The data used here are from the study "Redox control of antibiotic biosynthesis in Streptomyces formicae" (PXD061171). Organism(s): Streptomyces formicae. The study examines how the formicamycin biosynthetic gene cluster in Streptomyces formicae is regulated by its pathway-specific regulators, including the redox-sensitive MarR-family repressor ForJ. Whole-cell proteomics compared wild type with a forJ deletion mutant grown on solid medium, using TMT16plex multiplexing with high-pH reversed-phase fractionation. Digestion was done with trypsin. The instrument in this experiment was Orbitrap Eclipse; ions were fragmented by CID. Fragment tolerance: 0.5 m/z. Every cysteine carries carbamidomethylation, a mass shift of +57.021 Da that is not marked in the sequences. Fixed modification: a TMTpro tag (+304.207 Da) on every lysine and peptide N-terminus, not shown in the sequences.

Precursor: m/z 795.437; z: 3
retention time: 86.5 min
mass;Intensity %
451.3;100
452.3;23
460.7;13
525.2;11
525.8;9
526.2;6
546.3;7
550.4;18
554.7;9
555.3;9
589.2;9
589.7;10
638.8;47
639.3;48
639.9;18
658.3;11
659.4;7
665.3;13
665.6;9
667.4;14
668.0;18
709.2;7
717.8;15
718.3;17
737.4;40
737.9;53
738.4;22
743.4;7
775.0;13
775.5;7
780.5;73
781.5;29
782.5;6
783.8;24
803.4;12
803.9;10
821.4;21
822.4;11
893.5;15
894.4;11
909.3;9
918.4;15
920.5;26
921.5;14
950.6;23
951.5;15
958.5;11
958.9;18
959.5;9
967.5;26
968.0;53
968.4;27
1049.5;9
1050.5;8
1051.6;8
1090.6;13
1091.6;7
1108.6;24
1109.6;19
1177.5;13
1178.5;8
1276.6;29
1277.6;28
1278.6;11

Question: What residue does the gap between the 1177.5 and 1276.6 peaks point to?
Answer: The gap comes to 99.1. The residue that fits is valine (V), residue mass 99.1.

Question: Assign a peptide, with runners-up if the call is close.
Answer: SLCGVVEQVGTGIDDVK - 0.99

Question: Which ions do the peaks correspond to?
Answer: 451.3: y1, 452.3: y1 isotope, 550.4: y2, 554.7: y8++, 589.2: b8++, 639.3: b9++, 665.3: b3 or y3, 667.4: b10++, 718.3: b11++, 737.4: b12-H2O++, 780.5: y4, 781.5: y4 isotope, 803.4: b5-H2O or b13++, 821.4: b5, 822.4: b5 isotope, 893.5: y5, 920.5: b6, 921.5: b6 isotope, 950.6: y6, 951.5: y6 isotope, 958.5: b16-H2O++, 968.0: b16++, 1049.5: b7, 1051.6: y7, 1108.6: y8, 1109.6: y8 isotope, 1177.5: b8, 1178.5: b8 isotope, 1276.6: b9, 1277.6: b9 isotope

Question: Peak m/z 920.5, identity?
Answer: m/z 920.5 = b6; the first 6 residues (SLCGVV), charge 1+.

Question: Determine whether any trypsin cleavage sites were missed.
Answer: Zero.

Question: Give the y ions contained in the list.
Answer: y1, y2, y4, y5, y6, y7 and y8.